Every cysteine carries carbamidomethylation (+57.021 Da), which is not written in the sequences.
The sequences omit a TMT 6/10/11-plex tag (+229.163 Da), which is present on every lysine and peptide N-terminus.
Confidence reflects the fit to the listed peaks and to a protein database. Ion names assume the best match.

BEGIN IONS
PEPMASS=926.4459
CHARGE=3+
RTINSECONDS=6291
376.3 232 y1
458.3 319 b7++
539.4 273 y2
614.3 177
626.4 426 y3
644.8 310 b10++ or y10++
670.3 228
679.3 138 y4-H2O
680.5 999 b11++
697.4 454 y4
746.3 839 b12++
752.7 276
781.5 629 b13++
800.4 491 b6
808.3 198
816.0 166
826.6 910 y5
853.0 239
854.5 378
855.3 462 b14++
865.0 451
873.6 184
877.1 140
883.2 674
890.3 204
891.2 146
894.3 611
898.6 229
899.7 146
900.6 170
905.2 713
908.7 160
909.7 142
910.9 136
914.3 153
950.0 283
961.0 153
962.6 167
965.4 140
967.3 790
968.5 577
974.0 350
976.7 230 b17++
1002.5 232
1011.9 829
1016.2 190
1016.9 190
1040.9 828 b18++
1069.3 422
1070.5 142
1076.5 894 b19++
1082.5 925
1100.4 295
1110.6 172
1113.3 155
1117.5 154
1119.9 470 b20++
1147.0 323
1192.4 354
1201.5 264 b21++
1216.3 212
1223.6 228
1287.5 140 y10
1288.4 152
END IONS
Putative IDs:
#1 ASSHSTDLMEAMAM[Oxidation]GSVEASYK, 0.95
PTMs: oxidation on M14 | Protein's organism: Homo sapiens | Order not fixed by the main ion series: A1-T6, L8-A11, G15-V17

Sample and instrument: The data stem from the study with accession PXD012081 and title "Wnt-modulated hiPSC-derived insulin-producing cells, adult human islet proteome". The sample is from Homo sapiens. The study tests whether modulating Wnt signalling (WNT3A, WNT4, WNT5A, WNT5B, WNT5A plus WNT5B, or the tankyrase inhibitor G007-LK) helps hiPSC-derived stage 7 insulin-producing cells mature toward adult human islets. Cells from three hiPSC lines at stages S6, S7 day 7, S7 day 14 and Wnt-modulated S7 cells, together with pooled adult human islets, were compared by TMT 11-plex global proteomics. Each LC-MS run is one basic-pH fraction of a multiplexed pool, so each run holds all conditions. Experimental condition: run type: fraction series; material: hiPSC-derived pancreatic endocrine cells and adult pancreatic islets (mixed in TMT pool); extract: basic pH reversed-phase peptide fraction. Cleaved with trypsin. Precursors were fragmented using CID; instrument: Orbitrap Fusion. Expect fragment mass errors of up to 0.5 m/z.